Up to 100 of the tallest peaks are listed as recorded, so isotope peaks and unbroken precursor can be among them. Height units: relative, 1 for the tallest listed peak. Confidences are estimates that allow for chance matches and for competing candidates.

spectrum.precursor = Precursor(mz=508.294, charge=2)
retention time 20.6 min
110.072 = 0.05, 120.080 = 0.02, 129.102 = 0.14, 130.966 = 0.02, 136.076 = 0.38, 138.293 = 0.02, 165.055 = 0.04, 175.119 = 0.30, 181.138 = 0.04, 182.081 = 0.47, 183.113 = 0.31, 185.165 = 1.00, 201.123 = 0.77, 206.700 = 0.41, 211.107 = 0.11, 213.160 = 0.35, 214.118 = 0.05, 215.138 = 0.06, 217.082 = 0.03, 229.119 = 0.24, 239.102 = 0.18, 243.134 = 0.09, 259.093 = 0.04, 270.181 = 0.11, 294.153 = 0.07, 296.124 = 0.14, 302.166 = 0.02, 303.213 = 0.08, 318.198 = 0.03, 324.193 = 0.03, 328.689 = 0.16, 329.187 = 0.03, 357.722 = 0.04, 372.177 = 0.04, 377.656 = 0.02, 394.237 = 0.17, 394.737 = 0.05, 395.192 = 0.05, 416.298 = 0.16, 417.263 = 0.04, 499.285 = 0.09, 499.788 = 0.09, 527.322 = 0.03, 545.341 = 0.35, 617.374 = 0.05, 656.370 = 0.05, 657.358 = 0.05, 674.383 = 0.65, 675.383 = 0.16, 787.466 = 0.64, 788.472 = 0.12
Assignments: 175.12 -> y1, 303.21 -> y2, 416.30 -> y3, 545.34 -> y4, 674.38 -> y5, 787.47 -> y6, 394.24 -> y6(2+), 229.12 -> b2, 656.37 -> y5-H2O, 657.36 -> y5-NH3, 328.69 -> y5-H2O(2+), 211.11 -> b2-H2O, 324.19 -> b3-H2O, 201.12 -> a2, 499.29 -> precursor-H2O(2+), 185.17 -> int. VI-CO, 213.16 -> int. VI, 215.14 -> int. IE-CO, 243.13 -> int. IE, 259.09 -> int. EE, 372.18 -> int. IEE, 329.19 -> y5-H2O(2+) 13C, 394.74 -> y6(2+) 13C, 499.79 -> precursor-H2O(2+) 13C, 675.38 -> y5 13C, 788.47 -> y6 13C
Proposed peptide: EVIEELKR (99%)
Molecular formula: C44H78N12O15
Share of listed intensity explained: 68%
Protein match: Alanine--glyoxylate aminotransferase family protein (PFDSM3638_07380, A0A5C0XQV0)
Position in protein: 371-378
Species: Pyrococcus furiosus

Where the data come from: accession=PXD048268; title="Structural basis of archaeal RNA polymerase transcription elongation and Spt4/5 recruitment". The sample was obtained from Pyrococcus furiosus. His-tag pulldown on MagneHis beads from lysed cells, acetone precipitation, SDS-PAGE with 23 gel slices, in-gel trypsin digestion, C18 nanoLC, Q Exactive HF DDA Top30; Mascot-merged results per lane. Sample conditions: strain: HisOnly; material: His-tag affinity eluate from cell lysate; genotype: plasmid expressing 6xHis-tag only; treatment: pulldown bait: His-tag only (control); time: 12 hours growth; medium: half-strength SME with yeast extract, peptone, pyruvate; setting: 95 °C, anaerobic. The proteins were cleaved with trypsin. These spectra were measured on Q Exactive HF.